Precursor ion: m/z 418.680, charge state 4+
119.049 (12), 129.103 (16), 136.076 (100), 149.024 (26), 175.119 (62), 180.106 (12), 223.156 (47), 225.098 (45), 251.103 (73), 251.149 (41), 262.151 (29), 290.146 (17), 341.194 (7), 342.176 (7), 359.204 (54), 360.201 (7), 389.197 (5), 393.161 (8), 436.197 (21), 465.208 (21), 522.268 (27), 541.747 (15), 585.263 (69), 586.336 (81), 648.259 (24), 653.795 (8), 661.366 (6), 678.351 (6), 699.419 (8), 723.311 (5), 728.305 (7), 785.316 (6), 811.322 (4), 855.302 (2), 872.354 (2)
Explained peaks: 175.119: y1; 262.151: y2; 359.204: y3; 180.106: y3^2; 522.268: y4; 541.747: y9^2; 585.263: y10^2; 653.795: y11^2; 436.197: y11^3; 465.208: y12^3; 341.194: y3-H2O; 342.176: y3-NH3; 251.103: a2; 225.098: int. SH; 136.076: imm Y
Likeliest peptide: DYSHSSSRDDYPSR
Reliability: confident, 99%
Molecular formula: C68H98N22O28
Explained intensity: 63%
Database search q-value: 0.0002
Precursor neutral mass: 1670.691 Da
Stretches of unproven order: D1-Y2, S6-D10

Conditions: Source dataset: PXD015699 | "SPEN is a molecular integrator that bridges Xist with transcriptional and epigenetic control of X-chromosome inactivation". Sample from Mus musculus. Sample details: material: nuclear extract; extract: GFP-trap immunoprecipitate. For digestion, trypsin was used. The instrument was Q Exactive HF-X, and the fragmentation method was HCD.